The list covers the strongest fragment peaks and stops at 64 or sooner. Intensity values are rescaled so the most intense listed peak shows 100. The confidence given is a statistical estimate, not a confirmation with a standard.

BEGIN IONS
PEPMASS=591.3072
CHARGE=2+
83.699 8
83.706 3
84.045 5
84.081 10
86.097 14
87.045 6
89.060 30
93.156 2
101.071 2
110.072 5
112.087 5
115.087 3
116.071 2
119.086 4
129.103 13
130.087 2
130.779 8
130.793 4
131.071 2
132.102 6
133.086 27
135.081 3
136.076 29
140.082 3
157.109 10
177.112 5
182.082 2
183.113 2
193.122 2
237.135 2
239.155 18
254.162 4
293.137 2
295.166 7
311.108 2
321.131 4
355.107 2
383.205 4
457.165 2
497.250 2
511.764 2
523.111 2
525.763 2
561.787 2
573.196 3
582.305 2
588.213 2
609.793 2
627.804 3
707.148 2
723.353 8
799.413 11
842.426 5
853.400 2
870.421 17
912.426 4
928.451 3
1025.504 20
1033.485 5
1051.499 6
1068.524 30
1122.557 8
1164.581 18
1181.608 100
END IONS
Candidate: RPENRSFYL 0.99
Mods: none
Elemental formula: C53H80N16O15
Precursor mass error: +0.8 ppm
Matched intensity: 47%
Cleavages seen: 6 of 8
Observed mass: 1180.600 Da
Residues whose order the peaks leave open: R5-F7
Fragment assignments: 84.05 E-H2O immonium, 86.10 L/I immonium, 112.09 R-NH3 immonium, 132.10 y(1), 136.08 Y immonium, 237.14 b(2)-NH3, 254.16 b(2), 295.17 y(2), 383.21 b(3), 497.25 b(4), 525.76 b(8)++, 582.31 p-H2O++, 723.35 b(6)-NH3, 799.41 y(6), 870.42 b(7)-NH3, 928.45 y(7), 1025.50 y(8), 1033.49 b(8)-NH3, 1181.61 p

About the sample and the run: This sample is of Homo sapiens origin. Recorded for this sample: material: leukemic blasts; clinical group: acute myeloid leukemia; extract: MHC class I peptides. There was no protease digestion in this experiment. Note that the instrument was Q Exactive HF.